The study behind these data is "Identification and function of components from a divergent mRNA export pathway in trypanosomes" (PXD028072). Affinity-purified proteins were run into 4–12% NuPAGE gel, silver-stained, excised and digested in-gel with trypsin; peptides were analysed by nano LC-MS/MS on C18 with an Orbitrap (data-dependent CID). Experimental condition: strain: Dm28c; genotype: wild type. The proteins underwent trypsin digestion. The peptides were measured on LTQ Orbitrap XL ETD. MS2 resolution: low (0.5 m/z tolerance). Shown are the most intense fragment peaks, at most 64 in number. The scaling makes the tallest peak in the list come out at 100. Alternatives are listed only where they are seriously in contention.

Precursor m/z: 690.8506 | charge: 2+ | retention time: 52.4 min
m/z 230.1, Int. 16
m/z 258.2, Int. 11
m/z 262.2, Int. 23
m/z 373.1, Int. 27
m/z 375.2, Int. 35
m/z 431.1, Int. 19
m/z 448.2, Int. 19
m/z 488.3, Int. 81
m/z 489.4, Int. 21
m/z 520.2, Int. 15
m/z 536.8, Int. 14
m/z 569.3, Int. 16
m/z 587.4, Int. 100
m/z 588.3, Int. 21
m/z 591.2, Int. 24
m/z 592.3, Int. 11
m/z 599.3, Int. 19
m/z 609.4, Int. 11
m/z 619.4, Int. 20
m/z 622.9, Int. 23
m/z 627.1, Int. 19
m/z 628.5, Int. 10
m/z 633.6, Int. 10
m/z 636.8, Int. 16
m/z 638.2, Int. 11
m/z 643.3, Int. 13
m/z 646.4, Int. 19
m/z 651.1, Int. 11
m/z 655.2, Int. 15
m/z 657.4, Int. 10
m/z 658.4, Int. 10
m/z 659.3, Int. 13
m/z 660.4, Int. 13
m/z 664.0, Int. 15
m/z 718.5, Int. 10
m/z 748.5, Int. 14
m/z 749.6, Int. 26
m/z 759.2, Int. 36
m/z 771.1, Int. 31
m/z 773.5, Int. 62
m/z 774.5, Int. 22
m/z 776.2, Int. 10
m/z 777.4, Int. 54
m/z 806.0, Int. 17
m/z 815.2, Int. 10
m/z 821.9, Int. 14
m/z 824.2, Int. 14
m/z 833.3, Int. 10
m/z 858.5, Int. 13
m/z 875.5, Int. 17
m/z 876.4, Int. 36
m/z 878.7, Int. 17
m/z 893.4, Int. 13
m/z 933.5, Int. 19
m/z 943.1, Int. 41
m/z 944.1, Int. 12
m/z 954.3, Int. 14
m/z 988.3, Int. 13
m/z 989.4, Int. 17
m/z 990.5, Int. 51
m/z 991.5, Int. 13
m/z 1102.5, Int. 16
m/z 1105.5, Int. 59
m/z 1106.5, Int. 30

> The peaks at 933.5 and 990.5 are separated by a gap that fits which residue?
The gap is 57.0, which matches glycine (G), residue mass 57.0.

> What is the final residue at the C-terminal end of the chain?
Arginine, R.

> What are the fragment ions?
258.2	b2-H2O
262.2	y2
373.1	b3-H2O
375.2	y3
431.1	b4-NH3
448.2	b4
488.3	y4
489.4	y4 isotope
569.3	y5-H2O
587.4	y5
588.3	y5 isotope
591.2	b5-NH3
592.3	b5-NH3 isotope
773.5	y7
774.5	y7 isotope
776.2	b7-H2O
893.4	b8
933.5	y8
988.3	b9-H2O
989.4	b9-NH3
990.5	y9
991.5	y9 isotope
1102.5	b10-NH3
1105.5	y10
1106.5	y10 isotope

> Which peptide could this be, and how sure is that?
QFDGC(cam)SVVLLSR
Match confidence: 99%
Competing matches: n/a

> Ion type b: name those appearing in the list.
b4 and b8.

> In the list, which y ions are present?
y2, y3, y4, y5, y7, y8, y9 and y10.